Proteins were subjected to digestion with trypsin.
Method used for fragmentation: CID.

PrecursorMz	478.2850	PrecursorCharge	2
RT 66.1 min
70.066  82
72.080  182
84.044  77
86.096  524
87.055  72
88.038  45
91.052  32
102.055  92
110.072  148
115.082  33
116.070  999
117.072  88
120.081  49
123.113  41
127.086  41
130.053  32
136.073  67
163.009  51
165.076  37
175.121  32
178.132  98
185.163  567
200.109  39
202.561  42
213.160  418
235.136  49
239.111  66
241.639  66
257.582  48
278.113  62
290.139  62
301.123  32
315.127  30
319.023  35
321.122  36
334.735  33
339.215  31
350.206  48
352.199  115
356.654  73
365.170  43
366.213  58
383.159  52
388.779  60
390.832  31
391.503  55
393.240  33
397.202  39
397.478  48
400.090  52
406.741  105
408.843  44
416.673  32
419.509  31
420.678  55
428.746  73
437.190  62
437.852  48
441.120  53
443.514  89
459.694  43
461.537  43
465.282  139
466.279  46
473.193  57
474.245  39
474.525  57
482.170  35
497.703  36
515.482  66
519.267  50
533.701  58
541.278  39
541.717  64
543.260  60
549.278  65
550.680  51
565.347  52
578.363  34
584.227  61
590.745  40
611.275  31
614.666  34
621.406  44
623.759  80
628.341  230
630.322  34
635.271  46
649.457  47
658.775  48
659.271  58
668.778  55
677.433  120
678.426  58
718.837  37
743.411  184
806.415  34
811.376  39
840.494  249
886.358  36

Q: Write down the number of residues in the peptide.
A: 8 residues.

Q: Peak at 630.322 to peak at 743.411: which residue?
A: A gap of 113.089 fits leucine or isoleucine (L/I), residue mass 113.084.

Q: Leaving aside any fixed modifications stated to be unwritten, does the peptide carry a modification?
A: The answer is no.

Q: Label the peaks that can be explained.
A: 116.070 [y1 +P], 630.322 [y5], 743.411 [y6 +L], 428.746 [y7++ +I], 213.160 [b2 +VI], 677.433 [b6], 339.215 [b6++], 840.494 [b7 +Y], 185.163 [a2], 239.111 [int TH], 352.199 [int LTH], 465.282 [int ILTH], 70.066 [immonium P], 72.080 [immonium V], 86.096 [immonium L/I], 110.072 [immonium H], 136.073 [immonium Y], 117.072 [y1 13C]

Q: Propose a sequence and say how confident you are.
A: VILTHLYP, fairly high, 95%

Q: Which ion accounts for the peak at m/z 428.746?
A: mz=428.746; ion=y7++; description=the last 7 residues (ILTHLYP), charge 2+